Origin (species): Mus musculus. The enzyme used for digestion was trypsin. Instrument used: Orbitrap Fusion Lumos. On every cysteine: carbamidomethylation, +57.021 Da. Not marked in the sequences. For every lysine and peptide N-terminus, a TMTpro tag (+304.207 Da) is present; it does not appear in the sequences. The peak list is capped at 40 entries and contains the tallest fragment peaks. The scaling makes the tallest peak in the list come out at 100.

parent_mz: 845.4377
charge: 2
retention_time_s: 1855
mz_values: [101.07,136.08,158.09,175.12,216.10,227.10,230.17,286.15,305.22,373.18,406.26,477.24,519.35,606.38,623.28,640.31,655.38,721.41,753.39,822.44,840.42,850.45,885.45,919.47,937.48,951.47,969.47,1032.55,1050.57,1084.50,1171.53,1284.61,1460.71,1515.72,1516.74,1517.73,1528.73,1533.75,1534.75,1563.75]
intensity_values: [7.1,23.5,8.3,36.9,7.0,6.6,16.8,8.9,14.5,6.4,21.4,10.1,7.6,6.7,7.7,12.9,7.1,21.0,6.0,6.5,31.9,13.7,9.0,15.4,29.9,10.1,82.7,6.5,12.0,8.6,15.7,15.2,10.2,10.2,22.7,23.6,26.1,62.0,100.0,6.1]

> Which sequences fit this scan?
TLSDESIYSSQR
Probability correct: 0.99

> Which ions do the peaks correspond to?
| m/z | ion |
|---|---|
| 101.07 | imm(Q) |
| 136.08 | imm(Y) |
| 158.09 | y1-NH3+ |
| 175.12 | y1+ |
| 216.10 | internal SQ |
| 286.15 | y2-NH3+ |
| 305.22 | intact tag |
| 373.18 | y3-NH3+ |
| 406.26 | b1+ |
| 477.24 | y4+ |
| 519.35 | b2+ |
| 606.38 | b3+ |
| 623.28 | y5-NH3+ |
| 640.31 | y5+ |
| 721.41 | b4+ |
| 753.39 | y6+ |
| 840.42 | y7+ |
| 850.45 | b5+ |
| 919.47 | b6-H2O+ |
| 937.48 | b6+ |
| 951.47 | y8-H2O+ |
| 969.47 | y8+ |
| 1032.55 | b7-H2O+ |
| 1050.57 | b7+ |
| 1084.50 | y9+ |
| 1171.53 | y10+ |
| 1284.61 | y11+ |

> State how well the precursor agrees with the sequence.
Calculation gives m/z 845.4344, hence an error of +3.9 ppm.

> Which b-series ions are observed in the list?
b1, b2, b3, b4, b5, b6 and b7.

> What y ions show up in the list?
y1, y4, y5, y6, y7, y8, y9, y10 and y11.

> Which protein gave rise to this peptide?
Signal-induced proliferation-associated 1-like protein 1 (Sipa1l1, Q8C0T5), residues 1562 to 1573.